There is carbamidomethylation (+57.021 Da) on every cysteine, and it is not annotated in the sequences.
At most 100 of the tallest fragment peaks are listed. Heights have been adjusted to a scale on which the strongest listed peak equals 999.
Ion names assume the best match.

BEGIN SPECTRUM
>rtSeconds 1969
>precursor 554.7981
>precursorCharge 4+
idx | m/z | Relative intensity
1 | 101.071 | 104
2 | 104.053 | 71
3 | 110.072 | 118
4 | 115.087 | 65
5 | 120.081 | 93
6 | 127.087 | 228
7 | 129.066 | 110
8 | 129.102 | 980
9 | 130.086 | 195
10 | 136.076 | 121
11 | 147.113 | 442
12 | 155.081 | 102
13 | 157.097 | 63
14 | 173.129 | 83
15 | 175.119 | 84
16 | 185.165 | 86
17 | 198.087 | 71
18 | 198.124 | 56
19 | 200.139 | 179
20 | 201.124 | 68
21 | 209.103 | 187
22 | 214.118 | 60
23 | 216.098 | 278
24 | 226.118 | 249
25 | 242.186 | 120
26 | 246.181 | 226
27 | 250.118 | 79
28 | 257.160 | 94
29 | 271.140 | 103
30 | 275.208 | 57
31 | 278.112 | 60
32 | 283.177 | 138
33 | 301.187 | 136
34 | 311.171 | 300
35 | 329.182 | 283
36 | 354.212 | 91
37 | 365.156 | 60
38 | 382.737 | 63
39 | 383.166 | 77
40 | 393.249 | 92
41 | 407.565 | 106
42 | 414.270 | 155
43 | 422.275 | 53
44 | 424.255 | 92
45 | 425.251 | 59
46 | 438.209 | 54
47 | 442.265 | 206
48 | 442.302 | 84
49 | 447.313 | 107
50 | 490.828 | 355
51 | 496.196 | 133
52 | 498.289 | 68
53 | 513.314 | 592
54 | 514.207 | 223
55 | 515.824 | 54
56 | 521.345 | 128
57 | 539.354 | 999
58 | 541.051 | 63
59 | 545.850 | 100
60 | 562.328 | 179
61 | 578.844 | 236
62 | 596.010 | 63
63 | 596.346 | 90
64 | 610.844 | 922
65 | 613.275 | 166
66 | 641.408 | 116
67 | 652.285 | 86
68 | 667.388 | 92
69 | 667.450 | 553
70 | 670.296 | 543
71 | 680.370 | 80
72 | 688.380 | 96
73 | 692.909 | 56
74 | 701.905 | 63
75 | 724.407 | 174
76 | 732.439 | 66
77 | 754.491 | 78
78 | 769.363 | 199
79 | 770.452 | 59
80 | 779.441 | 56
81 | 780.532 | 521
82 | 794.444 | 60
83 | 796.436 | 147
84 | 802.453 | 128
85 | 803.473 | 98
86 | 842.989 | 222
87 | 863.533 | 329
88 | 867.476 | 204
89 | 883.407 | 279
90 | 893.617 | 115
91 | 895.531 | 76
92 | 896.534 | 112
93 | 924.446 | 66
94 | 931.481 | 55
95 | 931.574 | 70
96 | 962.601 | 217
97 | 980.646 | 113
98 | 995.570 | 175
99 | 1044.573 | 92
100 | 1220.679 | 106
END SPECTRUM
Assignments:
ion	m/z
immonium Q	101.071
immonium M	104.053
immonium H	110.072
immonium F	120.081
y1-H2O	129.102
y1-NH3	130.086
y1	147.113
b2	209.103
int KAG	257.160
int GVN	271.140
y2	275.208
int PQK	354.212
b4-H2O	365.156
b4	383.166
y11+++	407.565
int VNLP	424.255
int PQKA	425.251
b5-H2O	496.196
y9++	498.289
b5	514.207
y11-CH4SO++	578.844
y11++	610.844
b6	613.275
b7-H2O	652.285
y12++	667.388
b7	670.296
y13++	724.407
y7-CH4SO	732.439
b8	769.363
y15-CH4SO++	770.452
y7	796.436
y15++	802.453
y8-CH4SO	803.473
y8	867.476
b9	883.407
y9-CH4SO	931.574
y9	995.570
y11	1220.679
Plausible peptides:
1. AHSSMVGVNLPQKAGGFLM[+15.9949]KK, 99%
Mods: oxidation on M19
Formula: C97H162N28O27S2
Calculated mass: 2215.1606 Da
Precursor error: +1.2 ppm
Share of listed intensity explained: 42%
Cleavages seen: 13 of 20
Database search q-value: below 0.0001
Protein match: Phosphoglycerate kinase 1 (PGK1, P00558)
Location: 172-192
Species: Homo sapiens
Measured neutral mass: 2215.163 Da

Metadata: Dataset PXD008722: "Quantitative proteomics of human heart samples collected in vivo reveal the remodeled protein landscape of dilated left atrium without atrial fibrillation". In terms of species, the sample is from Homo sapiens. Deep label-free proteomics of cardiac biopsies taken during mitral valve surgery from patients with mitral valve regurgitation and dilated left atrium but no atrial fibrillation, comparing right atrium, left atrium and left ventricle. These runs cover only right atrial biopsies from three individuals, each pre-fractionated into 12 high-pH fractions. Sample conditions: material: right atrium biopsy; clinical group: mitral valve regurgitation; fraction: 6. Digestion protease: trypsin. Precursors were fragmented using HCD; instrument: Q Exactive.